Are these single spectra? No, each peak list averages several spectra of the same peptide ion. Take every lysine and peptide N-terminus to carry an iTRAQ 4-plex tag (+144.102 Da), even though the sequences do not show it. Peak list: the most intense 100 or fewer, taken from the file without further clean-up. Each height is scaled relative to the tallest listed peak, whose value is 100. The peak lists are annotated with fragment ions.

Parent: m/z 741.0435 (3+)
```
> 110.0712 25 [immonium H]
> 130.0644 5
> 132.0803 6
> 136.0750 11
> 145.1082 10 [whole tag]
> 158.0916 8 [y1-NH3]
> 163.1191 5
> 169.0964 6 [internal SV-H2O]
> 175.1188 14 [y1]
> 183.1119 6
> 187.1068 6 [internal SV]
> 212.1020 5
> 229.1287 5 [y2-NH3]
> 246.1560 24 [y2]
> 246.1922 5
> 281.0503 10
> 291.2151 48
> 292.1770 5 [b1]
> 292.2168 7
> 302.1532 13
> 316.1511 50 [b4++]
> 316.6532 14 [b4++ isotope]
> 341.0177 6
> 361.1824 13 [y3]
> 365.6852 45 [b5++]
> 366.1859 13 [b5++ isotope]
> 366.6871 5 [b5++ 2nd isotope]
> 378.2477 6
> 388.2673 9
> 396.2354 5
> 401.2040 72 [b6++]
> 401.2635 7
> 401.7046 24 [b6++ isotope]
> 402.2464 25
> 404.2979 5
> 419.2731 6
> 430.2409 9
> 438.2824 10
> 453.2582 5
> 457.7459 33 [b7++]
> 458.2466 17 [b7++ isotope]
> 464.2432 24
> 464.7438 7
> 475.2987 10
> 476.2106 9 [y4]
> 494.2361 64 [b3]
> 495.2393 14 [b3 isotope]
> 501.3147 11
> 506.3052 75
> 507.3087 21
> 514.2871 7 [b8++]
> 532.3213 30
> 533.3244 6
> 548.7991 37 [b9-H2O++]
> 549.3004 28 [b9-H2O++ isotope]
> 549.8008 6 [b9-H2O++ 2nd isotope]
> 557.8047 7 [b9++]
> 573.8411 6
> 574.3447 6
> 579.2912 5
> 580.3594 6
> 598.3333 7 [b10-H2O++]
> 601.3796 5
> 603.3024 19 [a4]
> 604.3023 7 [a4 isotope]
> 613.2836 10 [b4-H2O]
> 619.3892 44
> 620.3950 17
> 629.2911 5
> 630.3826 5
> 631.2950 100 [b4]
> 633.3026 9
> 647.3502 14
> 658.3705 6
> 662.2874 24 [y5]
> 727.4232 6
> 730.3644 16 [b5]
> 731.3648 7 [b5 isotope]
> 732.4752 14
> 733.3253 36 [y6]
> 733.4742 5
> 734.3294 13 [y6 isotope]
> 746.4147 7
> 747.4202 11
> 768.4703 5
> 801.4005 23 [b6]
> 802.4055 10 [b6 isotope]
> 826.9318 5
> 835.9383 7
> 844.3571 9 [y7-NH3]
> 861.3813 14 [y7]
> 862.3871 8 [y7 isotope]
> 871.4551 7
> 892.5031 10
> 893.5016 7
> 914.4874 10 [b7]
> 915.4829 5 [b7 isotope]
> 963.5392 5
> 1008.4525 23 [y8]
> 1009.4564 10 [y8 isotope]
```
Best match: FSDHVALLSVFQAWDDAR
Posterior probability: 0.99
Intensity explained: 60% | Bond coverage: 16 of 17

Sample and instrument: Organism(s): Plasmodium falciparum. Note that fragmentation was by HCD.